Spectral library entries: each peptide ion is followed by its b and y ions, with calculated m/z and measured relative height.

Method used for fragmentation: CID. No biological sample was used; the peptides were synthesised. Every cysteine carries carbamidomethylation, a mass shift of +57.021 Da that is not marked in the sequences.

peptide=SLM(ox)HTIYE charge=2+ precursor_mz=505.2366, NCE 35
mz:148.06 ab:10 "y1", mz:201.12 ab:7 "b2", mz:243.11 ab:2 "b4++"
mz:293.64 ab:2 "b5++", mz:311.12 ab:97 "y2", mz:348.16 ab:2 "b3"
mz:350.18 ab:2 "b6++", mz:405.18 ab:11 "y6++", mz:424.21 ab:13 "y3"
mz:431.71 ab:24 "b7++", mz:461.72 ab:1 "y7++", mz:485.22 ab:3 "b4"
mz:586.27 ab:5 "b5", mz:662.31 ab:5 "y5", mz:699.35 ab:100 "b6"
mz:809.35 ab:17 "y6", mz:862.41 ab:92 "b7"

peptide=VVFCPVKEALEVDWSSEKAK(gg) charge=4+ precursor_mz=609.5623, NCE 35
mz:199.14 ab:3 "b2", mz:261.16 ab:2 "y1", mz:332.19 ab:2 "y2"
mz:460.29 ab:2 "y3", mz:475.24 ab:3 "y7++", mz:480.25 ab:1 "b8++"
mz:506.24 ab:2 "b4", mz:515.77 ab:4 "b9++", mz:532.75 ab:3 "y8++"
mz:572.32 ab:7 "b10++", mz:578.63 ab:1 "y14+++", mz:582.29 ab:7 "y9++"
mz:589.33 ab:4 "y4", mz:603.30 ab:1 "b5", mz:636.84 ab:6 "b11++"
mz:646.81 ab:6 "y10++", mz:676.36 ab:6 "y5", mz:686.37 ab:4 "b12++"
mz:697.35 ab:2 "y17+++", mz:702.36 ab:2 "b6", mz:703.35 ab:6 "y11++"
mz:725.70 ab:2 "b19+++", mz:738.87 ab:3 "y12++", mz:743.88 ab:4 "b13++"
mz:746.37 ab:100 "y18+++", mz:763.39 ab:6 "y6", mz:779.39 ab:5 "y19+++"
mz:836.92 ab:1 "b14++", mz:880.44 ab:1 "b15++"

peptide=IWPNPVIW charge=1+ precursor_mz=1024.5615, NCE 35
mz:318.18 ab:4 "y2", mz:511.27 ab:9 "b4", mz:514.30 ab:18 "y4"
mz:608.32 ab:3 "b5", mz:707.39 ab:16 "b6", mz:725.40 ab:100 "y6"
mz:820.47 ab:88 "b7", mz:911.48 ab:7 "y7"

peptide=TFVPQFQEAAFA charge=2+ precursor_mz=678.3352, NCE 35
mz:237.12 ab:16 "y2", mz:249.12 ab:23 "b2", mz:308.16 ab:3 "y3"
mz:348.19 ab:33 "b3", mz:379.20 ab:3 "y4", mz:508.24 ab:13 "y5"
mz:573.30 ab:11 "b5", mz:636.30 ab:20 "y6", mz:720.37 ab:16 "b6"
mz:783.37 ab:8 "y7", mz:848.43 ab:12 "b7", mz:977.47 ab:8 "b8"
mz:1008.48 ab:100 "y9", mz:1048.51 ab:11 "b9", mz:1119.55 ab:57 "b10"

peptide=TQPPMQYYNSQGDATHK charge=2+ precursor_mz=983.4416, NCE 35
mz:868.89 ab:100 "y15++", mz:957.44 ab:2 "y9", mz:1283.57 ab:1 "y11"
mz:1736.77 ab:1 "y15"

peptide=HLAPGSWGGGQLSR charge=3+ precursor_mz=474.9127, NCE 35
mz:175.12 ab:6 "y1", mz:251.15 ab:3 "b2", mz:252.15 ab:3 "y4++"
mz:262.15 ab:30 "y2", mz:280.66 ab:5 "y5++", mz:282.15 ab:3 "b6++"
mz:309.17 ab:13 "y6++", mz:322.19 ab:10 "b3", mz:337.68 ab:60 "y7++"
mz:375.24 ab:76 "y3", mz:403.70 ab:100 "b8++", mz:419.24 ab:4 "b4"
mz:430.72 ab:25 "y8++", mz:432.21 ab:42 "b9++", mz:460.72 ab:19 "b10++"
mz:503.29 ab:10 "y4", mz:524.75 ab:21 "b11++", mz:551.28 ab:4 "y11++"
mz:560.32 ab:26 "y5", mz:563.29 ab:37 "b6", mz:581.29 ab:67 "b12++"
mz:617.34 ab:77 "y6", mz:624.81 ab:38 "b13++", mz:674.36 ab:72 "y7"
mz:749.37 ab:30 "b7", mz:806.39 ab:7 "b8", mz:863.42 ab:2 "b9"

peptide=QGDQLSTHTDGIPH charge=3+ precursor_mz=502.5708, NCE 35
mz:156.08 ab:5 "y1", mz:253.13 ab:11 "y2", mz:301.11 ab:5 "b3"
mz:388.69 ab:10 "y7++", mz:423.24 ab:8 "y4", mz:429.17 ab:2 "b4"
mz:434.20 ab:1 "b8++", mz:439.21 ab:19 "y8++", mz:482.73 ab:100 "y9++"
mz:484.73 ab:14 "b9++", mz:538.26 ab:6 "y5", mz:539.27 ab:20 "y10++"
mz:542.26 ab:2 "b5", mz:603.30 ab:6 "y11++", mz:627.29 ab:1 "b12++"
mz:629.29 ab:1 "b6", mz:639.31 ab:9 "y6", mz:660.81 ab:8 "y12++"
mz:675.82 ab:19 "b13++", mz:689.32 ab:5 "y13++"

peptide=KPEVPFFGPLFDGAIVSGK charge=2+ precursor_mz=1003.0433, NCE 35
mz:291.17 ab:4 "y3", mz:355.20 ab:4 "b3", mz:390.23 ab:13 "y4"
mz:454.27 ab:38 "b4", mz:503.32 ab:5 "y5", mz:503.78 ab:2 "y10++"
mz:551.32 ab:2 "b5", mz:552.31 ab:2 "y11++", mz:574.36 ab:2 "y6"
mz:630.34 ab:1 "b11++", mz:631.38 ab:49 "y7", mz:687.86 ab:2 "b12++"
mz:698.39 ab:8 "b6", mz:716.37 ab:2 "b13++", mz:727.89 ab:1 "y14++"
mz:746.40 ab:12 "y8", mz:751.89 ab:8 "b14++", mz:776.41 ab:20 "y15++"
mz:808.43 ab:4 "b15++", mz:825.95 ab:8 "y16++", mz:845.46 ab:27 "b7"
mz:857.96 ab:5 "b16++", mz:890.47 ab:4 "y17++", mz:893.47 ab:9 "y9"
mz:901.48 ab:3 "b17++", mz:902.48 ab:16 "b8", mz:929.99 ab:3 "b18++"
mz:939.00 ab:23 "y18++", mz:1103.61 ab:18 "y11", mz:1112.61 ab:5 "b10"
mz:1160.63 ab:39 "y12", mz:1259.68 ab:8 "b11", mz:1307.70 ab:16 "y13"
mz:1374.71 ab:40 "b12", mz:1431.73 ab:3 "b13", mz:1454.77 ab:5 "y14"
mz:1502.77 ab:6 "b14", mz:1551.82 ab:100 "y15", mz:1615.85 ab:14 "b15"
mz:1650.89 ab:9 "y16", mz:1714.92 ab:14 "b16", mz:1779.93 ab:5 "y17"
mz:1801.95 ab:4 "b17", mz:1858.97 ab:2 "b18", mz:1876.98 ab:2 "y18"

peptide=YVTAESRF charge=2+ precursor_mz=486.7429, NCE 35
mz:166.09 ab:4 "y1", mz:263.14 ab:38 "b2", mz:322.19 ab:23 "y2"
mz:355.68 ab:5 "y6++", mz:364.19 ab:9 "b3", mz:404.20 ab:8 "b7++"
mz:405.21 ab:3 "y7++", mz:409.22 ab:9 "y3", mz:435.22 ab:3 "b4"
mz:538.26 ab:12 "y4", mz:564.27 ab:4 "b5", mz:609.30 ab:12 "y5"
mz:651.30 ab:1 "b6", mz:710.35 ab:100 "y6", mz:807.40 ab:10 "b7"
mz:809.42 ab:1 "y7"

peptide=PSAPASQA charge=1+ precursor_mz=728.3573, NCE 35
mz:256.13 ab:3 "b3", mz:305.15 ab:3 "y3", mz:424.22 ab:8 "b5"
mz:473.24 ab:100 "y5", mz:511.25 ab:9 "b6", mz:544.27 ab:25 "y6"
mz:631.30 ab:4 "y7", mz:639.31 ab:34 "b7"

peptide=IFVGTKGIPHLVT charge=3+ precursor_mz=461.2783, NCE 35
mz:219.13 ab:1 "y2", mz:261.16 ab:27 "b2", mz:360.23 ab:4 "b3"
mz:408.75 ab:3 "b8++", mz:417.25 ab:2 "b4", mz:432.77 ab:4 "y8++"
mz:511.80 ab:30 "y10++", mz:525.81 ab:7 "b10++", mz:561.34 ab:100 "y11++"
mz:566.33 ab:14 "y5", mz:582.35 ab:10 "b11++", mz:631.88 ab:25 "b12++"
mz:634.87 ab:23 "y12++", mz:703.41 ab:2 "b7", mz:736.44 ab:1 "y7"